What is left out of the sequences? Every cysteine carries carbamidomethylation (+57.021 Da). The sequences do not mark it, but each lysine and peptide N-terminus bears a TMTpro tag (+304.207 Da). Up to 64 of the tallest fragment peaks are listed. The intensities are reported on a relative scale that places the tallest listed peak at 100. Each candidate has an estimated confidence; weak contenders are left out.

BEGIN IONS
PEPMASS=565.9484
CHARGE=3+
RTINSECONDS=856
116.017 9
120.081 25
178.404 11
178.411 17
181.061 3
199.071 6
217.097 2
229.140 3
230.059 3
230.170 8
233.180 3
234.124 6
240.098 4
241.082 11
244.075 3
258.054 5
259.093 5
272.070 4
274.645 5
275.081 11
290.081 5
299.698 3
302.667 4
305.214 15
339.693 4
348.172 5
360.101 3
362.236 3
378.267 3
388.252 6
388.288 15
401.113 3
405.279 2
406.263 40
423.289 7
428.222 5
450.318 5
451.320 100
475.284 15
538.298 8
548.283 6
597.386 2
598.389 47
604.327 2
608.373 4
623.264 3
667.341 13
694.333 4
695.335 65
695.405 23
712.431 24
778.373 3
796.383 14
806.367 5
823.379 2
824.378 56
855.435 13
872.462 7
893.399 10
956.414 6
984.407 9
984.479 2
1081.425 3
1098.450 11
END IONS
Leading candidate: TCEECNFK
Estimated confidence: 0.99
Other possibilities: none
Modified residues: only the fixed ones
Backbone bonds with an ion: 6 of 7
Protein match: Integrin beta-4 (ITGB4, P16144)
Residues: 647-654
Organism: Homo sapiens
Stretches of unproven order: C2-E3
Identified fragments: [(120.081, "immonium F"), (241.082, "int EE-18"), (259.093, "int EE"), (272.070, "int CE-18"), (275.081, "int CN"), (290.081, "int CE"), (299.698, "y2^2"), (305.214, "tag ion"), (378.267, "a1"), (406.263, "b1"), (428.222, "y4-17^2"), (451.320, "y1"), (538.298, "a2"), (548.283, "b2-18"), (598.389, "y2"), (667.341, "a3"), (695.335, "b3"), (695.405, "y3-17"), (712.431, "y3"), (796.383, "a4"), (806.367, "b4-18"), (824.378, "b4"), (855.435, "y4-17"), (872.462, "y4"), (956.414, "a5"), (984.407, "b5"), (984.479, "y5-17"), (1081.425, "b6-17"), (1098.450, "b6")]

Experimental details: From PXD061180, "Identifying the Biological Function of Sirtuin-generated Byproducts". Organism: Homo sapiens. Experimental condition: strain: HCT116; material: cell lysate; extract: soluble fraction after 48-58 °C heat gradient; multiplexed treatments: water control, O-acetyl-ADP-ribose, ADP-ribose, nicotinamide, NAD, AMP (1 mM each). Digested with trypsin. MS/MS on Orbitrap Fusion Lumos, fragmentation by HCD.